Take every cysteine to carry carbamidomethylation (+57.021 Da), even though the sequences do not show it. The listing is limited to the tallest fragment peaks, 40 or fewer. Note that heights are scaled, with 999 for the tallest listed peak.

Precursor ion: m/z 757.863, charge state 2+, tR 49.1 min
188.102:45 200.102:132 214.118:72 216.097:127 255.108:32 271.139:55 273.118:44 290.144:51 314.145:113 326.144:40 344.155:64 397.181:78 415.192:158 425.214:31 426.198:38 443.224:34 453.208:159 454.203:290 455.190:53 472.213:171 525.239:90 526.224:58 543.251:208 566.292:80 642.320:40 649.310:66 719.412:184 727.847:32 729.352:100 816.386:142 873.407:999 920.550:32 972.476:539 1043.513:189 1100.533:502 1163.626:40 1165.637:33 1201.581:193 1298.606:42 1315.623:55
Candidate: [+43.0058]-GVNTGAVGSYIYDR
Confidence: 99%
Matched intensity: 90%; Source protein: Cysteine-rich protein 2 (CRIP2, P52943); Position in protein: 187-200; Taxon: Homo sapiens
Ions assigned: 290.144: y(2), 453.208: y(3), 566.292: y(4), 729.352: y(5), 816.386: y(6), 873.407: y(7), 972.476: y(8), 1043.513: y(9), 1100.533: y(10), 1201.581: y(11), 1315.623: y(12), 200.102: b(2), 314.145: b(3), 415.192: b(4), 472.213: b(5), 543.251: b(6), 642.320: b(7), 273.118: y(2)-NH3, 1298.606: y(12)-NH3, 649.310: y(12)-H2O++, 397.181: b(4)-H2O, 454.203: b(5)-H2O, 455.190: b(5)-NH3, 525.239: b(6)-H2O, 526.224: b(6)-NH3, 188.102: internal NT-CO, 214.118: internal VN, 216.097: internal NT, 344.155: internal NTGA

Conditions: Sample source (organism): Homo sapiens. Digestion of the proteins employed trypsin. Peptides were fragmented with HCD.